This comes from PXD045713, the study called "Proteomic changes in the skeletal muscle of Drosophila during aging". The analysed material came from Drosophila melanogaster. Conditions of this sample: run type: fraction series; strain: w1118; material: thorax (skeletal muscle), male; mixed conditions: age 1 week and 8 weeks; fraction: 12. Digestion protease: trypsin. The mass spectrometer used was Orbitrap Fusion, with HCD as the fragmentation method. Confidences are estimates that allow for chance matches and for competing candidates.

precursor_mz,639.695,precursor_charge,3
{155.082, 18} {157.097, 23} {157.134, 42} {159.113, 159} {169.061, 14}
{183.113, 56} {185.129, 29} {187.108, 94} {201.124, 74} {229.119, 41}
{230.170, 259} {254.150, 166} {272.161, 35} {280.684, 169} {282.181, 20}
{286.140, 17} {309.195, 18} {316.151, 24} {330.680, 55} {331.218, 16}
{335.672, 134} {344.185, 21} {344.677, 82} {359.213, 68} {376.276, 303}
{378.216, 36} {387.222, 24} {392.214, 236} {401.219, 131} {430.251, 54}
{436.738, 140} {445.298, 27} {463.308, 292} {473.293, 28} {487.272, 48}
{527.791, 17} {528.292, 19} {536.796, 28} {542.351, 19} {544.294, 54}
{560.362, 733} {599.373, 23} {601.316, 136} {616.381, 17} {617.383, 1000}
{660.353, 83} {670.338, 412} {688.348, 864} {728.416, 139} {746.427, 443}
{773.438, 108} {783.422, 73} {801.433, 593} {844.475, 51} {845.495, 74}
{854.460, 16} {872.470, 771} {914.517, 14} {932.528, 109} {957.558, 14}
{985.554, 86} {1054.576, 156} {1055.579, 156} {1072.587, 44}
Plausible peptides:
* (tmt)-EAGGGSLAISVEGPSK(tmt) [confident, 99%]
Formula: C77[13C]8H143N19[15N]2O28
Explained intensity: 89%
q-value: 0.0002
Neutral mass: 1916.063 Da
Residues whose order the peaks leave open: none
Assignments:
internal-GP	155.082
internal-LA-CO	157.134
internal-SV-CO	159.113
internal-SL-H2O	183.113
internal-LA	185.129
internal-SV	187.108
internal-SL	201.124
internal-VE	229.119
intact tag	230.170
internal-SLA-H2O	254.150
internal-SLA	272.161
y_3++	280.684
internal-VEG	286.140
y_4++	309.195
internal-SVE	316.151
a_1	331.218
b_1	359.213
y_1	376.276
b_2	430.251
y_2-H2O	445.298
y_2	463.308
b_3	487.272
y_3-H2O	542.351
b_4	544.294
y_3	560.362
y_4-H2O	599.373
b_5	601.316
y_4	617.383
a_6	660.353
b_6-H2O	670.338
b_6	688.348
y_5-H2O	728.416
y_5	746.427
a_7	773.438
b_7-H2O	783.422
b_7	801.433
a_8	844.475
y_6	845.495
b_8-H2O	854.460
b_8	872.470
y_7-H2O	914.517
y_7	932.528
a_9	957.558
b_9	985.554
b_10-H2O	1054.576
b_10-H2O M+1	1055.579
b_10	1072.587